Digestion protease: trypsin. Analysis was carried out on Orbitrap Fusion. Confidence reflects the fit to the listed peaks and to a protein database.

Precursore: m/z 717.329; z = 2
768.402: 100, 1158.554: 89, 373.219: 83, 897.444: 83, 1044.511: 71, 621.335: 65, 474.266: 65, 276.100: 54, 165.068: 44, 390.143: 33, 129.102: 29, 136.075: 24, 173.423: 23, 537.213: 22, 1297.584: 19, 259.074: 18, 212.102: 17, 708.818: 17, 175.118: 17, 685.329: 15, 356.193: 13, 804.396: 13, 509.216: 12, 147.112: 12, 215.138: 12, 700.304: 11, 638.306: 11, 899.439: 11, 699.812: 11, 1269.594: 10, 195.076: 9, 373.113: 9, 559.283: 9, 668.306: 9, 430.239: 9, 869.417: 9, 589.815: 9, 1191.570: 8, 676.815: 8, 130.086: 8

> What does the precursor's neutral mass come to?
Neutral mass: 1432.643 Da; formula: (m/z − 1.00728) × 2.

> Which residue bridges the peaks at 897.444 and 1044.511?
The two peaks differ by 147.067; this matches phenylalanine (F), residue mass 147.068.

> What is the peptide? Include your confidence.
1. M[Oxidation]QNFEFFTPTR | almost certain

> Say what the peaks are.
y6 = 768.40, y9 = 1158.55, y3 = 373.22, y7 = 897.44, y8 = 1044.51, y5 = 621.34, y4 = 474.27, b2 = 276.10, b3 = 390.14, b4 = 537.21, b2-NH3 = 259.07, b2-CH4SO = 212.10, precursor-NH3^2+ = 708.82, y1 = 175.12, precursor-CH4SO^2+ = 685.33, y3-NH3 = 356.19, a4 = 509.22, y10-NH3 = 1269.59, b3-NH3 = 373.11

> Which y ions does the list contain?
y1, y3, y4, y5, y6, y7, y8 and y9.

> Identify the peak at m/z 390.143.
The ion observed at m/z 390.143 is b3. It represents the first 3 residues (MQN), charge 1+.

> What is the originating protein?
Iron-containing alcohol dehydrogenase (WMQ36_20105, A0ABV1DC71, Enterocloster hominis), residues 1 to 11.